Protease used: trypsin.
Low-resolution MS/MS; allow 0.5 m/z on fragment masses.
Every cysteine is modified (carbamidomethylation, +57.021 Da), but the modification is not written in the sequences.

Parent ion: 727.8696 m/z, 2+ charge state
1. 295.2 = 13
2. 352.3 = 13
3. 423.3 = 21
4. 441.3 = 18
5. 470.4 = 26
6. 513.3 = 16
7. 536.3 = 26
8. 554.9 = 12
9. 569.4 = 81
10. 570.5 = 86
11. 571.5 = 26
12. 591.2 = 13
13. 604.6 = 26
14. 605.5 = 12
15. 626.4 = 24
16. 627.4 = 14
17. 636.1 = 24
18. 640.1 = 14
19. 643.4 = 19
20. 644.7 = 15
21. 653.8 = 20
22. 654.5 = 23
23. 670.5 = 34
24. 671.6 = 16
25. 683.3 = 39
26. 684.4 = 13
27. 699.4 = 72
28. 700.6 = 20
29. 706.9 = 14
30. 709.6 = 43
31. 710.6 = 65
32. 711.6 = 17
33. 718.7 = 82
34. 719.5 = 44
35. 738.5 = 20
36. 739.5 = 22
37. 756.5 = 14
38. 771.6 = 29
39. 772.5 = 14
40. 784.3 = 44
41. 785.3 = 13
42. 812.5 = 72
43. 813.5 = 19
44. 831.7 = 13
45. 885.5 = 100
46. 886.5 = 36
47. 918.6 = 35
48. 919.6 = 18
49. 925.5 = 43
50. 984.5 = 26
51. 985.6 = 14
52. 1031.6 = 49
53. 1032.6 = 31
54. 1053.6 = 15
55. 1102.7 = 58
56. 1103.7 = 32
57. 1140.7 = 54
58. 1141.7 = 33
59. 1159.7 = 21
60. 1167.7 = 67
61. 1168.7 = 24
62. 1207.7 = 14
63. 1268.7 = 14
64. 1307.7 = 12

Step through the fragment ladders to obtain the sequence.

The precursor is at m/z 727.8696, its charge is 2+, and its neutral mass is 1453.725 Da.

y series from the C-terminal end, starting value H2O + H+ (19.018):
y? 441.3: +422.3 = an open gap
y? 570.5: +129.2 = E
y? 699.4: +128.9 = E
y? 812.5: +113.1 = L/I
y? 925.5: +113.0 = L/I
y? 1053.6: +128.1 = K/Q
y? 1167.7: +114.1 = N
y? 1268.7: +101.0 = T
End of the y ladder to MH+: 186.0 = W

We read the b series from the N-terminus, starting from a proton (1.007):
b? 643.4: +642.4 = an open gap
b? 756.5: +113.1 = L/I
b? 885.5: +129.0 = E

These singly charged ions give only part of the sequence: WTN(K/Q)LLEE{422.3}. L = Leu or Ile.

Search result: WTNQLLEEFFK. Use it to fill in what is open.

- FFK: calculated 422.232, observed 422.3
Calculated mass 1453.724 Da; observed 1453.725 Da.

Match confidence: confident
Interpreted peaks:
423.3  y3-H2O
441.3  y3
513.3  b4-NH3
570.5  y4
571.5  y4 M+1
626.4  b5-NH3
643.4  b5
699.4  y5
700.6  y5 M+1
718.7  p-H2O++
738.5  b6-H2O
739.5  b6-NH3
756.5  b6
812.5  y6
813.5  y6 M+1
885.5  b7
886.5  b7 M+1
925.5  y7
1053.6  y8
1167.7  y9
1168.7  y9 M+1
1268.7  y10